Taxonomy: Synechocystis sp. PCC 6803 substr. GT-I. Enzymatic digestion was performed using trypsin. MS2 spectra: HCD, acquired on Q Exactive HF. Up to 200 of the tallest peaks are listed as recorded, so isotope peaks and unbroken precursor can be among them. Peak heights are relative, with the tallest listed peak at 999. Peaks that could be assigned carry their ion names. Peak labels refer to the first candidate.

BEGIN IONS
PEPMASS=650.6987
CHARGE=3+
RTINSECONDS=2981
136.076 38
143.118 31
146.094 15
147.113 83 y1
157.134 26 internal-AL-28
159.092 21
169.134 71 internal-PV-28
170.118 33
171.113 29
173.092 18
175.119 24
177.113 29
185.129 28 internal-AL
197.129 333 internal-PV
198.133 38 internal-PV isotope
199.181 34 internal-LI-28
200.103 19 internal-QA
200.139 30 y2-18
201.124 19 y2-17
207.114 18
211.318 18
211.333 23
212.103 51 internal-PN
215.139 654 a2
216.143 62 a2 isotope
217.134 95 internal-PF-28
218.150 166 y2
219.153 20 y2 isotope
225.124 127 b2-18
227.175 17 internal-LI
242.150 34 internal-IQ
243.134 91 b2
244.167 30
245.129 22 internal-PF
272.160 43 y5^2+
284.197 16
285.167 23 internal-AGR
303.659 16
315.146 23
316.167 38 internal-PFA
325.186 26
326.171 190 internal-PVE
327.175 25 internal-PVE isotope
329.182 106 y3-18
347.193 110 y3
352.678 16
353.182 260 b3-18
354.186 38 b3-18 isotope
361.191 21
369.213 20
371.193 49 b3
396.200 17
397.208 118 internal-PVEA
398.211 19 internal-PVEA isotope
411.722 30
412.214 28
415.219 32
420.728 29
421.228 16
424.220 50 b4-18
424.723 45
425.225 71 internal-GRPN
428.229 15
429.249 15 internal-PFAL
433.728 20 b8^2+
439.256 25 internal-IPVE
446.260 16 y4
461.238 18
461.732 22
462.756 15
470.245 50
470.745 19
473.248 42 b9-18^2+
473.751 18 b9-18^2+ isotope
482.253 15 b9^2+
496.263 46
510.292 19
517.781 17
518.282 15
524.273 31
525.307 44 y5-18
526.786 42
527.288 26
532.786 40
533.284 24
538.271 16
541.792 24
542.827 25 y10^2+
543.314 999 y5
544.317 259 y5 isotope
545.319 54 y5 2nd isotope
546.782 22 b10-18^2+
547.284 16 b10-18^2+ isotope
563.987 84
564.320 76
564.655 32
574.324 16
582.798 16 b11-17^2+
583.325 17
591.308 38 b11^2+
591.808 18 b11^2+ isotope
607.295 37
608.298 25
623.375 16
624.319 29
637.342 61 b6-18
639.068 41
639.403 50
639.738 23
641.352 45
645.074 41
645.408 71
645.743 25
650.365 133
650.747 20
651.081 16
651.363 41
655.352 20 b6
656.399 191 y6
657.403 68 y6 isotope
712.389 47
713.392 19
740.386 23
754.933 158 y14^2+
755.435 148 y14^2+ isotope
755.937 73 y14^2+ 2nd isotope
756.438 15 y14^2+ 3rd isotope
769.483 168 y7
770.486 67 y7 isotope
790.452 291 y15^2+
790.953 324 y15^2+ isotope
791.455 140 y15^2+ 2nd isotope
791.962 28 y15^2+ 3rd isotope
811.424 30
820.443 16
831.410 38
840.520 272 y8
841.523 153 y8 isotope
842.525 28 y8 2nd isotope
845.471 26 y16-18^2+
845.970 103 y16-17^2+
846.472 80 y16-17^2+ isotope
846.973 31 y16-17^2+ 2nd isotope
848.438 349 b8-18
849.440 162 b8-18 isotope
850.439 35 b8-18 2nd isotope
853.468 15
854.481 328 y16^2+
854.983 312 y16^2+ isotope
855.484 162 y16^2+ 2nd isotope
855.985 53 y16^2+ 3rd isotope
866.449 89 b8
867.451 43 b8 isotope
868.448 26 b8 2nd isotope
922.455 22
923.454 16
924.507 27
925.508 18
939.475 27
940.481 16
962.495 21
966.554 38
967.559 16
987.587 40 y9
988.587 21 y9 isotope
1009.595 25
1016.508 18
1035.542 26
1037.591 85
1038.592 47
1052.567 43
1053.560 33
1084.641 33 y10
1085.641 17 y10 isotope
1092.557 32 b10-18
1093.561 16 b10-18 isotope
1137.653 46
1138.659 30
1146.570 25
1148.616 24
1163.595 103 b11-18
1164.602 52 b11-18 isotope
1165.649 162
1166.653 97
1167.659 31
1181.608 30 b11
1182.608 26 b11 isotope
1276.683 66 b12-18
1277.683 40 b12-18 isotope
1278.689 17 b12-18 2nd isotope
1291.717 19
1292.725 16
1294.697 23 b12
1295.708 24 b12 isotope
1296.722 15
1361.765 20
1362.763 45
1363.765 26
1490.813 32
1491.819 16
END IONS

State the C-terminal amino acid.
Residue: lysine (K).

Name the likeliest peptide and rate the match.
1) EIQAGRPNPFALIPVEAK, 0.99